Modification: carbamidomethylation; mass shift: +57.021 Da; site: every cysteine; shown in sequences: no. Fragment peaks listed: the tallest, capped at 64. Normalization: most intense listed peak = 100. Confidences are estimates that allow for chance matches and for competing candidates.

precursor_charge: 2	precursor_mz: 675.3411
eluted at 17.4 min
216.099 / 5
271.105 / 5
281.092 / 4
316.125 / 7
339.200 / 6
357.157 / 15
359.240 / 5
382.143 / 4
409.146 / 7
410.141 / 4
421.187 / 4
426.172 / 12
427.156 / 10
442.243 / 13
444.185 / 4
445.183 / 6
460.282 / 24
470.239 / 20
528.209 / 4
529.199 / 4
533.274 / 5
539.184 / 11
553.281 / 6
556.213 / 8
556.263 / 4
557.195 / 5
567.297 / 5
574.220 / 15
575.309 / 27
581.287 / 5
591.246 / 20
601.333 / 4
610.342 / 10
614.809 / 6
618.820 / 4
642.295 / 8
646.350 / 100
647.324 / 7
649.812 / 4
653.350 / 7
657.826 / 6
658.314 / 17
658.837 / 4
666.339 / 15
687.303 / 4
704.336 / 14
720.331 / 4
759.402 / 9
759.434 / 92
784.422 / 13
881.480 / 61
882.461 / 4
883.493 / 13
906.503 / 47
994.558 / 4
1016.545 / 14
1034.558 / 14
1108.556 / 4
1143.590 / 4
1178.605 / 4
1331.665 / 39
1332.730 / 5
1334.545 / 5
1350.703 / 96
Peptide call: NGGSQFLADTLAR
Posterior probability: 0.99
Modifications: none
Elemental formula: C57H92N18O20
Calculated monoisotopic mass: 1348.6735 Da
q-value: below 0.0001
Protein match: UDP-galactopyranose mutase (Amuc_1072, B2UR13)
Protein's organism: Akkermansia muciniphila
Observed mass: 1348.668 Da
Labelled peaks: y_3 (359.240), y_4 (460.282), y_5 (575.309), y_6 (646.350), y_7 (759.434), y_8 (906.503), y_9 (1034.558), y_11 (1178.605), b_4 (316.125), b_5 (444.185), b_6 (591.246), b_7 (704.336), y_9-H2O (1016.545), b_5-H2O (426.172), b_5-NH3 (427.156), b_6-NH3 (574.220), b_7-NH3 (687.303), precursor-H2O^2 (666.339), internal SQ (216.099)
Another precursor seems to contribute: MPQLPPGQDVLR (2+, m/z 675.86): b_3 (357.157), b_4 (470.239), b_5 (567.297), y_8 (881.480)

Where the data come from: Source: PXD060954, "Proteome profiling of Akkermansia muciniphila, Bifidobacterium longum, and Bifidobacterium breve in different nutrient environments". Sample source (organism): Akkermansia muciniphila ATCC BAA-835. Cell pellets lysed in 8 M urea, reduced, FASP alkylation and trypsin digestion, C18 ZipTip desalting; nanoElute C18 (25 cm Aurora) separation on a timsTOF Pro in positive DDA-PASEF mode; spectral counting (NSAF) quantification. Protease for the digest: trypsin. Data were collected on timsTOF Pro.